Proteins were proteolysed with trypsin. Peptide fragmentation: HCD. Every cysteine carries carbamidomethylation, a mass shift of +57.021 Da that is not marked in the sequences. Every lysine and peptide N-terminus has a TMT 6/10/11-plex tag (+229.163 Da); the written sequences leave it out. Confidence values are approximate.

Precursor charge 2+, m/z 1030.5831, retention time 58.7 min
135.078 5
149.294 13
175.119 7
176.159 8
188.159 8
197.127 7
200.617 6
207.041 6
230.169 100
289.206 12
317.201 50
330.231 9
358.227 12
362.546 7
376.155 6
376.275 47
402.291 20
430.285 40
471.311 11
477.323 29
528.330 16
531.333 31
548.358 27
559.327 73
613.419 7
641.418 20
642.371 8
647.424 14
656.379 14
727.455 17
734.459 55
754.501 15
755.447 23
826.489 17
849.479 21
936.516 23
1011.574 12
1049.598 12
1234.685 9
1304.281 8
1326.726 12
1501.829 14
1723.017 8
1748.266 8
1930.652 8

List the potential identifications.
SLEPVAGQLSN(deam)SVATK
Estimated probability: 0.99

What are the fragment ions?
internal PV = 197.127; intact tag = 230.169; a1 = 289.206; b1 = 317.201; y1 = 376.275; a2 = 402.291; b2 = 430.285; y2 = 477.323; a3 = 531.333; y3 = 548.358; b3 = 559.327; y4 = 647.424; b4 = 656.379; a5 = 727.455; y5 = 734.459; b5 = 755.447; b6 = 826.489; y6 = 849.479; y7 = 936.516; b8 = 1011.574; y8 = 1049.598; y10 = 1234.685; y13 = 1501.829

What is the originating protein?
Enhancer of mRNA-decapping protein 4 (Edc4, Q3UJB9, Mus musculus), residues 1063 to 1078.